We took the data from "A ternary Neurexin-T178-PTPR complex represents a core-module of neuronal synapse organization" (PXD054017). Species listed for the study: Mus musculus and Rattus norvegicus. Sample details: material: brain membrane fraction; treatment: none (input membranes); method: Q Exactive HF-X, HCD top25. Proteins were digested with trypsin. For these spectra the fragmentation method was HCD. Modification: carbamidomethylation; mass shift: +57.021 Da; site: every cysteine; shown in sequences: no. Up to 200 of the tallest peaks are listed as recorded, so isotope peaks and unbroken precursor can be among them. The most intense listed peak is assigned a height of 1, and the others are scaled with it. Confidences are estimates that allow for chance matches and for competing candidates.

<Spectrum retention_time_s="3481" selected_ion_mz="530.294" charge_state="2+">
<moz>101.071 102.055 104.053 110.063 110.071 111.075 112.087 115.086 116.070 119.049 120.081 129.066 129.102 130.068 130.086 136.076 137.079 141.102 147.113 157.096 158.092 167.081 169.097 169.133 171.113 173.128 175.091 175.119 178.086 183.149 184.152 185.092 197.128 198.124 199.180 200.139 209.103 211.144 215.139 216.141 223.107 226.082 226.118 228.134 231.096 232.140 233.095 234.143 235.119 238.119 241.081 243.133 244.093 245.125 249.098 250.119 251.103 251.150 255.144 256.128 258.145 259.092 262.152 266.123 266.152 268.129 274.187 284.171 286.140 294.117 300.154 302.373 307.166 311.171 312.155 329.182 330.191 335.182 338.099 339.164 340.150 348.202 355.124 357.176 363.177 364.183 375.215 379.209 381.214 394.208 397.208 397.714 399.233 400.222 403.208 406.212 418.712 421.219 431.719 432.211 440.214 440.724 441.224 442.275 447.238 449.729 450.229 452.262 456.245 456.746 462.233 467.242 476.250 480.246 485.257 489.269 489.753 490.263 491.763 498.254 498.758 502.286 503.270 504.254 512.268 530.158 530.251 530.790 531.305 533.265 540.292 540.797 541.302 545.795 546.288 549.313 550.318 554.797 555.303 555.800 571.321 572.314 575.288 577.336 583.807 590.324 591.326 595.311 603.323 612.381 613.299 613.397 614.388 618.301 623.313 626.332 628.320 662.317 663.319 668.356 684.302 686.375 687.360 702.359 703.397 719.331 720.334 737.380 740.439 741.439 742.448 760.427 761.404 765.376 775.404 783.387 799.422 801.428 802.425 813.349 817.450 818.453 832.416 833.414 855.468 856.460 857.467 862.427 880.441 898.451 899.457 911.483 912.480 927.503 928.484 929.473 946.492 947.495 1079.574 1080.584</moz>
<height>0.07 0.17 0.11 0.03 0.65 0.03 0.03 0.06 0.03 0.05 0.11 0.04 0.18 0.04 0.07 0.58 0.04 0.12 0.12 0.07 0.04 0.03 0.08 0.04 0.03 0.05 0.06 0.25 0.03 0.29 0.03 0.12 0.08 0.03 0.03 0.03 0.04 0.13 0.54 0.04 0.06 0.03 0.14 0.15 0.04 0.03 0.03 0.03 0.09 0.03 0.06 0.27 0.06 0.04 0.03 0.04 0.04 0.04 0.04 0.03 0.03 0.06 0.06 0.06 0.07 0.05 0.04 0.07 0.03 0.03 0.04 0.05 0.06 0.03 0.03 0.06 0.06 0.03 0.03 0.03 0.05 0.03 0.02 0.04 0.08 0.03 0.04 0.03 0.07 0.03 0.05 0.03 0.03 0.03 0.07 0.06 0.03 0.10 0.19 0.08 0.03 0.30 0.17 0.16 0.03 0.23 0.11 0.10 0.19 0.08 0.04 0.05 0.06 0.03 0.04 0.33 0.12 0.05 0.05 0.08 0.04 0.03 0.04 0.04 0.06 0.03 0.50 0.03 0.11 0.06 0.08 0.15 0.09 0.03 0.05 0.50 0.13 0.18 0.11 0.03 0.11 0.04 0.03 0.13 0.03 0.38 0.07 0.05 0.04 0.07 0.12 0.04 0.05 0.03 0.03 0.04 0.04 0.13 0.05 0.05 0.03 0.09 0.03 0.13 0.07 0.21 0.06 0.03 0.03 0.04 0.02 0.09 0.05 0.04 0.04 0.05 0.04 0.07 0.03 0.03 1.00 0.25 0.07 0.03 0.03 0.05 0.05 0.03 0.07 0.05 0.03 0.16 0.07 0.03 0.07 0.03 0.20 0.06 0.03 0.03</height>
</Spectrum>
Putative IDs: {"LEGGLTGGLSR": 0.99}
PTMs: none
Calculated mass: 1058.5720 Da
Explained intensity: 24%
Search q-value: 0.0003
Measured neutral mass: 1058.573 Da
Fragment annotation: Imm-E (102.055) | Imm-R-NH3 (112.087) | y1-NH3 (158.092) | y1 (175.119) | a2 (215.139) | a2 iso1 (216.141) | int(EGG-H2O) (226.082) | int(GGL) (228.134) | b2 (243.133) | int(EGG) (244.093) | y2-NH3 (245.125) | int(GLS) (258.145) | y2 (262.152) | b3 (300.154) | a4 (329.182) | b4-H2O (339.164) | b4 (357.176) | y9-H2O²⁺ (400.222) | y6-H2O (572.314) | y6 (590.324) | y6 iso1 (591.326) | b7 (628.320) | y7-NH3 (686.375) | y8 (760.427) | y9 (817.450) | y9 iso1 (818.453) | y10-H2O (928.484) | y10-NH3 (929.473) | y10 (946.492) | y10 iso1 (947.495)